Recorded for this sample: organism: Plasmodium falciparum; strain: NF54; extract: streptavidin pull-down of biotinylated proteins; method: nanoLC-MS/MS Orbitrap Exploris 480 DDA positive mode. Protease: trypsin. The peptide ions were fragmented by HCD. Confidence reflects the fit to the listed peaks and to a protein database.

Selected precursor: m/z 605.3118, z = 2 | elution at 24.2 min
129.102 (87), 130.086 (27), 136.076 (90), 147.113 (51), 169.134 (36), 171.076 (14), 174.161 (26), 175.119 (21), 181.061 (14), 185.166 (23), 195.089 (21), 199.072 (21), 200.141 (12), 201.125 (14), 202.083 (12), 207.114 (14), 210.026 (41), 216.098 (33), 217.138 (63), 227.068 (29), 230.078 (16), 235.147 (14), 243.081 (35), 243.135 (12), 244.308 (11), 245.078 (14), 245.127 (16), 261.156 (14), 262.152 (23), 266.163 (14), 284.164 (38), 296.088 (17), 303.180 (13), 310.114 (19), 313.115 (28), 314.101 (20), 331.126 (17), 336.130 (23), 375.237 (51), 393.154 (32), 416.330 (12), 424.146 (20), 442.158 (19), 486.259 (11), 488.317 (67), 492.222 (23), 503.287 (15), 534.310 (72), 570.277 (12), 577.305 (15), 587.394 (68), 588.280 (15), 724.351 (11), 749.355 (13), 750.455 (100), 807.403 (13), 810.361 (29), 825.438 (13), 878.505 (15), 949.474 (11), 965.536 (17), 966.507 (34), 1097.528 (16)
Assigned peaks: Imm-Y at 136.076, y1 at 175.119, b2-H2O at 227.068, b2 at 245.078, y2-NH3 at 245.127, y2 at 262.152, internal DSQ-H2O at 313.115, b3-H2O at 314.101, internal DSQ at 331.126, y3 at 375.237, b4-H2O at 442.158, y4 at 488.317, y5 at 587.394, y6 at 750.455, y7 at 878.505, y8 at 965.536
Proposed peptide: EDSQYVIISR (secure, 99%)
Formula: C52H84N14O19
Theoretical neutral mass: 1208.6037 Da
Precursor mass error: +4.4 ppm
Bonds covered: 8 of 9
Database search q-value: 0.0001
Observed mass: 1208.609 Da
Residues whose order the peaks leave open: E1-D2